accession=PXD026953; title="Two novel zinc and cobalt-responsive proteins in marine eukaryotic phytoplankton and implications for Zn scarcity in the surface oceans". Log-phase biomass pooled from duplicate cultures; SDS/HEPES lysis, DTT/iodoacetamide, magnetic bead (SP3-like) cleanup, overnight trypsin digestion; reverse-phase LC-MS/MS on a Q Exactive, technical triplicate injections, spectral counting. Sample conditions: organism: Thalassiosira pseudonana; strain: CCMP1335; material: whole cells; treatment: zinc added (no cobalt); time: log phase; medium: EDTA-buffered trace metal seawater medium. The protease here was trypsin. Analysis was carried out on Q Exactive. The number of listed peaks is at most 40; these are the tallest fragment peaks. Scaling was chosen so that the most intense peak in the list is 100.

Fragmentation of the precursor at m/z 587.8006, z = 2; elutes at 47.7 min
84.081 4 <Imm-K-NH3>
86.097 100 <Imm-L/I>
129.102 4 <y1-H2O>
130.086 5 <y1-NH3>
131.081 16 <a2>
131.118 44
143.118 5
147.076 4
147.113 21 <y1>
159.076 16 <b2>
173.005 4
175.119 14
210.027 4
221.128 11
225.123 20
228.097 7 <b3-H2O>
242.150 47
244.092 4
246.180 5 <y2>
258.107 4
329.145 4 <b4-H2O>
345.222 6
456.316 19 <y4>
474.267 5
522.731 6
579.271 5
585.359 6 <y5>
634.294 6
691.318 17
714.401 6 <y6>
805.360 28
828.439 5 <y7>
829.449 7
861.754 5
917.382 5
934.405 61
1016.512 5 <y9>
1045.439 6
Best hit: ASSTNEEPLVK
Probability correct: 99%
Molecular formula: C49H83N13O20; Precursor mass error: -0.9 ppm; Share of listed intensity explained: 41%; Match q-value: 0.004; Precursor neutral mass: 1173.587 Da; Peptide ends: one end was not made by the enzyme; Order taken from the database: A1-S2, S3-T4, P8-L9